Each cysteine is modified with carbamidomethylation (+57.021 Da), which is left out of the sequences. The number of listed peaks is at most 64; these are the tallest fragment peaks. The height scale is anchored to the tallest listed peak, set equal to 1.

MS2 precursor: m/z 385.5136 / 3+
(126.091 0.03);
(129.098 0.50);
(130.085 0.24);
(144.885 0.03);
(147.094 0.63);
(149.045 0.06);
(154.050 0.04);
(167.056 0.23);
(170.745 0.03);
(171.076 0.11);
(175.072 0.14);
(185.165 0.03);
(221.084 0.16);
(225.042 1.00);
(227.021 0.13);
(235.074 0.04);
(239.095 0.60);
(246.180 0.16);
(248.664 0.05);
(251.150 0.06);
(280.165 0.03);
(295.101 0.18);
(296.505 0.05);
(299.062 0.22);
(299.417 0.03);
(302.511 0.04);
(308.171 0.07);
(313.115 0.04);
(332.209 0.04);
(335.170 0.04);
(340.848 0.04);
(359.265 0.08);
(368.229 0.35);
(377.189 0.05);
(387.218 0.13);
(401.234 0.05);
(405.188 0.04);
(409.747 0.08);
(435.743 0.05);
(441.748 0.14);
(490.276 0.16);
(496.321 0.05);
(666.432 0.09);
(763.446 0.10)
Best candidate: SSM(+15.99)S(+79.97)GLHLVK
Chance of being right: 99%
Lower-ranked matches: none close
Mods: oxidation on M3 and phosphorylation on S4; Calculated monoisotopic mass: 1153.5203 Da; Explained intensity: 21%; Bonds covered: 5 of 9; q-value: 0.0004; Protein match: Acetyl-CoA carboxylase 1 (ACACA, Q13085); Taxon: Homo sapiens
Identified fragments: y2 = 246.180, y3 = 359.265, y4 = 496.321, y4(2+) = 248.664, y6 = 666.432, b2 = 175.072, y1-NH3 = 130.085, y7-H3PO4(2+) = 368.229, y8-H3PO4(2+) = 441.748, int GLH = 308.171

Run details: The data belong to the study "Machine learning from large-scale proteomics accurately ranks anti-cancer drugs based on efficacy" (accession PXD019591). Source species: Homo sapiens. Recorded for this sample: material: cancer cell line. enzyme=trypsin. Instrument = Q Exactive Plus.